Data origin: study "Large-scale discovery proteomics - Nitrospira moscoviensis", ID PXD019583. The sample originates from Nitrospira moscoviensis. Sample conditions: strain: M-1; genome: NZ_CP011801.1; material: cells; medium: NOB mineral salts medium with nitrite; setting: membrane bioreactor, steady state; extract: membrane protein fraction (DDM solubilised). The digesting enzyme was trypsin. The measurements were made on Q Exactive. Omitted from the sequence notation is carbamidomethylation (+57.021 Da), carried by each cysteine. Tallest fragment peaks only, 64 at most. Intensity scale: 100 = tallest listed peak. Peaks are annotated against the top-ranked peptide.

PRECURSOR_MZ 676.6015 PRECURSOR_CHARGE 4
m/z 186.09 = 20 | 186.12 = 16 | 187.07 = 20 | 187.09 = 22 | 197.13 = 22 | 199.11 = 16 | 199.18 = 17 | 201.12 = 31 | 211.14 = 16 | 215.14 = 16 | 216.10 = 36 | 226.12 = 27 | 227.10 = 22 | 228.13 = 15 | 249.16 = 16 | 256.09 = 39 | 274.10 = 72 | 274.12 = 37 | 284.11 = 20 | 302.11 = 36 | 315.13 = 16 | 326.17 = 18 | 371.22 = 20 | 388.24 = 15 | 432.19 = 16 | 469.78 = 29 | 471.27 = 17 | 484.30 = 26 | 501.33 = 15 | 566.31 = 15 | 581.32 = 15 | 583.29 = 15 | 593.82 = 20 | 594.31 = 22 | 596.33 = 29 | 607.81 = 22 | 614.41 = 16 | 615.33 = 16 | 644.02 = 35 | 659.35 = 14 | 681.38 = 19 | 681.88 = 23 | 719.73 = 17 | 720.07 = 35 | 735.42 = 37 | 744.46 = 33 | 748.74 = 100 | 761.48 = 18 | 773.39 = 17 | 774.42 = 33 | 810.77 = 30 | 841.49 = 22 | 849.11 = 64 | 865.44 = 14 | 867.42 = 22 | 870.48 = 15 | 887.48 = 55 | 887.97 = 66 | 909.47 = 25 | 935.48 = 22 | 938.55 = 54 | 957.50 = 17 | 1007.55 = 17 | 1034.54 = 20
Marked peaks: 748.74 y20^3, 274.10 b3, 887.97 y16^2 isotope, 849.11 y22^3, 887.48 y16^2, 256.09 b3-H2O, 644.02 y17^3, 774.42 y14^2, 744.46 y6-NH3, 810.77 y21^3, 596.33 y11^2, 484.30 y4-NH3, 681.88 y13^2 isotope, 371.22 y3-NH3, 681.38 y13^2, 761.48 y6, 719.73 y19^3, 471.27 internal SQVR, 614.41 y5, 388.24 y3, 583.29 internal PEWGL, 501.33 y4
Assignment: SADWSQVRPEWGLSGNTAFIIGRR (99%)
Modified residues: none; Chemical formula: C120H183N37O35; Theoretical neutral mass: 2702.3677 Da; Precursor mass error: +3.4 ppm; From protein: Probable inorganic carbon transporter subunit DabA (dabA, A0A0K2GK39); Location: 891-914; Residues whose order the peaks leave open: S1-A2, Q6-V7, P9-E10, G12-L13, S14-A18, G22-R24